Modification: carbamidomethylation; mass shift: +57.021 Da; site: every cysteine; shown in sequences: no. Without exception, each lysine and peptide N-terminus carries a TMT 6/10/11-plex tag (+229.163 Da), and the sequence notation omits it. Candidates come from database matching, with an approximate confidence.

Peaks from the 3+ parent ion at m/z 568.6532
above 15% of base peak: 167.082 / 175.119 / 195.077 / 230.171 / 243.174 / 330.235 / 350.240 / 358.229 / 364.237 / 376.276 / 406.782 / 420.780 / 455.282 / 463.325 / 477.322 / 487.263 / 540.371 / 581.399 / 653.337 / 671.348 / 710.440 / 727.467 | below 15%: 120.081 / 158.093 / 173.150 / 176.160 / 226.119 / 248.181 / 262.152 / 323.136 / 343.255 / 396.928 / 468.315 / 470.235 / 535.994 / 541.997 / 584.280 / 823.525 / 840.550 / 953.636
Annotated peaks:
158.093 → y1-NH3
175.119 → y1
226.119 → internal-PQ
230.171 → intact tag
243.174 → b2++
262.152 → y2
364.237 → b4++
420.780 → b5++
468.315 → b2-NH3
470.235 → y4-NH3
477.322 → b6++
487.263 → y4
535.994 → precursor-H3PO4+++
581.399 → b3-NH3
653.337 → y6-H3PO4
710.440 → b4-NH3
727.467 → b4
823.525 → b5-NH3
840.550 → b5
953.636 → b6
Best hit: VRLEILPS[Phospho]PQSR (confident, 99%)
Elemental formula: C69[13C]4H128N20[15N]O23P | Precursor error: +2.6 ppm | Share of listed intensity explained: 54% | Cleavages seen: 7 of 11 | Protein: Glutamate receptor interacting protein 2 (Grip2, G3XA20) | Taxon: Mus musculus | Observed mass: 1702.938 Da | Residues whose order the peaks leave open: V1-R2, L3-E4, P7-S8, P9-Q10

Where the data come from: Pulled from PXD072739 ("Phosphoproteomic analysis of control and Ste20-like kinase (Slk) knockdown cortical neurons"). Biological source: Mus musculus. Experimental condition: material: cultured cortical neurons; time: 14-15 days in vitro; medium: Basal Medium Eagle with B-27, FBS, glucose, L-glutamine; extract: phosphopeptide enrichment; mixed conditions: control vector (channels 126-128C) and Slk knockdown shRNA (channels 129N-131). Enzyme used for proteolysis: trypsin. Recorded with HCD fragmentation (instrument: Q Exactive).